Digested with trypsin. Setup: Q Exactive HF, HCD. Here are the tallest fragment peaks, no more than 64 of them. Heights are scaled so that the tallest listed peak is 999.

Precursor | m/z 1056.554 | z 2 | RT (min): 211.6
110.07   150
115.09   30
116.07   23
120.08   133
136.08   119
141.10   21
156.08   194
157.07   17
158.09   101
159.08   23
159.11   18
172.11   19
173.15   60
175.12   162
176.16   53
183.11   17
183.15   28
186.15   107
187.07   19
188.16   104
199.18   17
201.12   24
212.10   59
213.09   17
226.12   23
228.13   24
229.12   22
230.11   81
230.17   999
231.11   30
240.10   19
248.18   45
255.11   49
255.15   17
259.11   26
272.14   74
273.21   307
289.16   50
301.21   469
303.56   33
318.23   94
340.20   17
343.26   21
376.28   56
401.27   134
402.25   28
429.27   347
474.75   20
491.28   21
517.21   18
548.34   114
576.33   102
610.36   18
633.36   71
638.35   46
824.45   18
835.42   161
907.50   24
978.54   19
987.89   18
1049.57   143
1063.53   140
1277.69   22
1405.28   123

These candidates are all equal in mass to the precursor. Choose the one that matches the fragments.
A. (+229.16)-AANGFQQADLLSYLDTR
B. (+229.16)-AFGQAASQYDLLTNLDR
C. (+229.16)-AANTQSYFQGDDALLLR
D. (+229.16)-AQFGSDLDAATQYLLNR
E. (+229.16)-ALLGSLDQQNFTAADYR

Option: D; peptide: (+229.16)-AQFGSDLDAATQYLLNR. b and y ions matched to peaks: 2 for A, 3 for B, 2 for C, 13 for D and 2 for E.

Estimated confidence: confident, 99%
Fragment matches: [(120.08, "imm. F"), (136.08, "imm. Y"), (158.09, "y1-NH3"), (159.08, "DA-CO internal"), (175.12, "y1"), (187.07, "DA internal"), (201.12, "DL-CO internal"), (212.10, "TQ-H2O internal"), (228.13, "LN internal"), (229.12, "DL internal"), (230.11, "TQ internal"), (230.17, "cleaved tag"), (272.14, "y2-NH3"), (273.21, "a1"), (289.16, "y2"), (301.21, "b1"), (401.27, "a2"), (402.25, "y3"), (429.27, "b2"), (548.34, "a3"), (576.33, "b3"), (633.36, "b4"), (835.42, "b6"), (907.50, "y7"), (978.54, "y8"), (1049.57, "y9"), (1063.53, "b8"), (1277.69, "y11")]